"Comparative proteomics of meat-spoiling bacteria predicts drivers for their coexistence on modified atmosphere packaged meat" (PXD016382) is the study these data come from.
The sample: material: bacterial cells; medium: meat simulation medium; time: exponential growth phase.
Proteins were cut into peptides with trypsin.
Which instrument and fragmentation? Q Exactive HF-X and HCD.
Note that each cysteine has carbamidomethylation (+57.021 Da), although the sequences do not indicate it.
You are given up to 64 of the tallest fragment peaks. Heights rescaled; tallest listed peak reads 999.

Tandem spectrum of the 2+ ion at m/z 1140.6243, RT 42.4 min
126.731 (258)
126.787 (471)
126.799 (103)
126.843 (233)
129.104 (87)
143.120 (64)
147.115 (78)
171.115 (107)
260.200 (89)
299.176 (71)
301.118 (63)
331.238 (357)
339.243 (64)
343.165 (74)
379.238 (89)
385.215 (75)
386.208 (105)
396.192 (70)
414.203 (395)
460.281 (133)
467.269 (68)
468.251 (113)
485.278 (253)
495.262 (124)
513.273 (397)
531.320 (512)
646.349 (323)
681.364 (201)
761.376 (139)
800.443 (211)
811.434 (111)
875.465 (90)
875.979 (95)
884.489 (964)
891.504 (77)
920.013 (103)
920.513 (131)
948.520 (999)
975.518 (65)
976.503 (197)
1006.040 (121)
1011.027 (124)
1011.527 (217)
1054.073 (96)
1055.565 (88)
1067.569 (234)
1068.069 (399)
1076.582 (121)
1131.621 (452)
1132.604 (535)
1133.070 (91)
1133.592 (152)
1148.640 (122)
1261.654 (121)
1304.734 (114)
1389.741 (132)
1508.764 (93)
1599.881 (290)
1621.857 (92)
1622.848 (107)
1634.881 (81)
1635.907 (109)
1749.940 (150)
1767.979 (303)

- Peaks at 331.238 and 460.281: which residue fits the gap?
  gap=129.043; residue=glutamate (E); residue mass=129.043

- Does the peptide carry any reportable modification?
  No, there is none to report.

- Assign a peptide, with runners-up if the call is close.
  GLVDGAPAPIKEGVSKDDAEALK
How sure: very strong

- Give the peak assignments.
  y19^2 at 948.520, y17^2 at 884.489, y11 at 1132.604, y5 at 531.320, precursor-H2O^2 at 1131.621, b22^2 13C at 1068.069, b6 at 513.273, y3 at 331.238, y6 at 646.349, y17 at 1767.979, y15 at 1599.881, a6 at 485.278, b22^2 at 1067.569, b21^2 13C at 1011.527, y15^2 at 800.443, b8 at 681.364, y9 at 976.503, b18 at 1749.940, y7 at 761.376, y4 at 460.281, y13 at 1389.741, y18^2 13C at 920.513, b21^2 at 1011.027, b6-H2O at 495.262, b12 at 1148.640, y12 at 1261.654, y20^2 at 1006.040, b14 at 1304.734, b2 at 171.115, y18^2 at 920.013, y17-NH3^2 at 875.979, b18^2 at 875.465, internal PAPI at 379.238, y2 at 260.200, y21^2 at 1055.565, y1-H2O at 129.104, b17 at 1634.881, y1 at 147.115, b10 at 891.504, b4 at 385.215, internal VDGA at 343.165, internal PIK at 339.243, a2 at 143.120

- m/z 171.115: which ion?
  The peak at m/z 171.115 is b2: the first 2 residues (GL), charge 1+.

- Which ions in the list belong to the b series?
  b2, b4, b6, b8, b10, b12, b14, b17, b18, b21 and b22.

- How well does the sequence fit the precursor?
  Against the calculated m/z of 1140.6077, the error is +14.5 ppm.

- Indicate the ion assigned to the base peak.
  The identity of the m/z 948.520 peak is y19^2: the last 19 residues (GAPAPIKEGVSKDDAEALK), charge 2+.